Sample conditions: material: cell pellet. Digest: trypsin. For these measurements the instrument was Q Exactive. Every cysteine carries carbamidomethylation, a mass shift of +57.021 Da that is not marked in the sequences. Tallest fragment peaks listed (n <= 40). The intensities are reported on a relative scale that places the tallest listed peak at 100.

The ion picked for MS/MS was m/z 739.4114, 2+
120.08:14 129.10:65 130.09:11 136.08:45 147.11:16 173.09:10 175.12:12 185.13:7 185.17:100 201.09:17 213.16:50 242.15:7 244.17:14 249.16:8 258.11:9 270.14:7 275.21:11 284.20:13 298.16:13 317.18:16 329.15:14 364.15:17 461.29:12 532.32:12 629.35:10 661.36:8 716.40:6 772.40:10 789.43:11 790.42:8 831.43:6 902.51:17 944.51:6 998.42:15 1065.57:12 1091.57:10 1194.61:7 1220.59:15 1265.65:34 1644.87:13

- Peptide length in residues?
  It has 12 residues.

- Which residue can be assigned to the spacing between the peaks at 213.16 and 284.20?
  A gap of 71.04 fits alanine (A), residue mass 71.04.

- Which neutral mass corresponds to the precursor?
  Computed: 1476.808 Da. Method: (m/z − 1.00728) × 2.

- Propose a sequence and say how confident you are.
  VIAEYIQEAWKK (confidence 0.99)

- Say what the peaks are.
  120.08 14 ?
129.10 65 y1-H2O+
130.09 11 y1-NH3+
136.08 45 Y immonium
147.11 16 y1+
173.09 10 internal-AE-CO
175.12 12 ?
185.13 7 internal-IA
185.17 100 a2+
201.09 17 internal-AE
213.16 50 b2+
242.15 7 internal-IQ
244.17 14 ?
249.16 8 ?
258.11 9 internal-QE
270.14 7 ?
275.21 11 y2+
284.20 13 b3+
298.16 13 ?
317.18 16 ?
329.15 14 internal-QEA
364.15 17 internal-AEY
461.29 12 y3+
532.32 12 y4+
629.35 10 ?
661.36 8 y5+
716.40 6 ?
772.40 10 y6-NH3+
789.43 11 y6+
790.42 8 ?
831.43 6 ?
902.51 17 y7+
944.51 6 ?
998.42 15 ?
1065.57 12 y8+
1091.57 10 ?
1194.61 7 y9+
1220.59 15 ?
1265.65 34 y10+
1644.87 13 ?